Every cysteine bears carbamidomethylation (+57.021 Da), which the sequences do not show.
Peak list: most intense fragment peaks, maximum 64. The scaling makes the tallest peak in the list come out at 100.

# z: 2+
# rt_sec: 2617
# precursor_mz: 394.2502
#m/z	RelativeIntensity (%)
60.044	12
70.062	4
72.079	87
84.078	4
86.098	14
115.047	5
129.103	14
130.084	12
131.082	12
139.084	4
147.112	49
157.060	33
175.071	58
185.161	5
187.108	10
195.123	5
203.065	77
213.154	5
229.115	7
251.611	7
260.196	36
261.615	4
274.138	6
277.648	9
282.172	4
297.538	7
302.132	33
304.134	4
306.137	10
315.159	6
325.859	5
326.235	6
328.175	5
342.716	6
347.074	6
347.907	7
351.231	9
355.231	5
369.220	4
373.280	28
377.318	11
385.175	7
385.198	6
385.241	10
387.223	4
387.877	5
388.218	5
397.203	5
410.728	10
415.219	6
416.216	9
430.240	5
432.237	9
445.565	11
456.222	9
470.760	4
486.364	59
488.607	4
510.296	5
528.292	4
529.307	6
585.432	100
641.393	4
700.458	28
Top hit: SDVILLK [firm]
Chemical formula: C36H66N8O11 | Mass error: +0.9 ppm | Matched intensity: 68% | Cleavages seen: 6 of 6 | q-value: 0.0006 | Source protein: Patellin-3 (L484_008304, W9RNQ0) | Position in protein: 309-315 | Neutral mass: 786.486 Da
Assignments: [(585.432, "y5"), (72.079, "imm. V"), (203.065, "b2"), (486.364, "y4"), (175.071, "a2"), (147.112, "y1"), (260.196, "y2"), (302.132, "b3"), (373.280, "y3"), (700.458, "y6"), (86.098, "imm. L/I"), (129.103, "y1-H2O"), (60.044, "a1"), (130.084, "y1-NH3"), (385.241, "precursor-H2O++"), (274.138, "a3"), (415.219, "b4"), (510.296, "b5-H2O"), (397.203, "b4-H2O"), (387.223, "a4"), (641.393, "b6")]

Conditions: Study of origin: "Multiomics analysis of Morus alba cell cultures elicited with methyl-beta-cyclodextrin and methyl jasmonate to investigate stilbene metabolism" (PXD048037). Taxonomy: Morus alba. Sample conditions: material: suspension culture cells; extract: total protein, phenol extraction, tryptic digest; time: 48 h. Proteins were digested with trypsin. Instrument = 6550 iFunnel Q-TOF LC/MS; fragmentation = CID.